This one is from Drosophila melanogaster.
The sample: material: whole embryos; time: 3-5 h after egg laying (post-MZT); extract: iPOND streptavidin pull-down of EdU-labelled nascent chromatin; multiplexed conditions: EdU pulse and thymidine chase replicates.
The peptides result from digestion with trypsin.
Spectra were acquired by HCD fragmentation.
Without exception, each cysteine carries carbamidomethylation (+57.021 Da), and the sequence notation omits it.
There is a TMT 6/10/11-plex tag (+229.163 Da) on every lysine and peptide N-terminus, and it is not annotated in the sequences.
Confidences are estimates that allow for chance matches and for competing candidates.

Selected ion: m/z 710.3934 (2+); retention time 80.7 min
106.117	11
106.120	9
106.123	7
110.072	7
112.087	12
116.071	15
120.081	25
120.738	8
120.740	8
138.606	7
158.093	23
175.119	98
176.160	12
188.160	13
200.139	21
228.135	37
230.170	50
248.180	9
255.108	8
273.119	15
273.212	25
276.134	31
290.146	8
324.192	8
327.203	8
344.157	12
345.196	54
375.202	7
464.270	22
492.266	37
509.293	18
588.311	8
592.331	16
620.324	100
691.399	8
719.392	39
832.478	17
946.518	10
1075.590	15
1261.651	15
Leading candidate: DFQVLNLADR
Reliability: 99%
Molecular formula: C60[13C]4H103N16[15N]O19 | Matched intensity: 79% | Backbone bonds with an ion: 8 of 9 | Precursor neutral mass: 1418.772 Da | Residues the ladder does not order: L7-A8
Annotated peaks:
106.117	11 (n/a)
106.120	9 (n/a)
106.123	7 (n/a)
110.072	7 (n/a)
112.087	12 (immonium R-NH3)
116.071	15 (n/a)
120.081	25 (immonium F)
120.738	8 (n/a)
120.740	8 (n/a)
138.606	7 (n/a)
158.093	23 (y1-NH3+)
175.119	98 (y1+)
176.160	12 (n/a)
188.160	13 (n/a)
200.139	21 (internal QV-CO)
228.135	37 (internal QV)
230.170	50 (tag ion)
248.180	9 (n/a)
255.108	8 (n/a)
273.119	15 (y2-NH3+)
273.212	25 (n/a)
276.134	31 (internal FQ)
290.146	8 (y2+)
324.192	8 (n/a)
327.203	8 (internal VLN)
344.157	12 (y3-NH3+)
345.196	54 (b1+)
375.202	7 (internal FQV)
464.270	22 (a2+)
492.266	37 (b2+)
509.293	18 (n/a)
588.311	8 (y5+)
592.331	16 (a3+)
620.324	100 (b3+)
691.399	8 (a4+)
719.392	39 (b4+)
832.478	17 (b5+)
946.518	10 (b6+)
1075.590	15 (y9+)
1261.651	15 (n/a)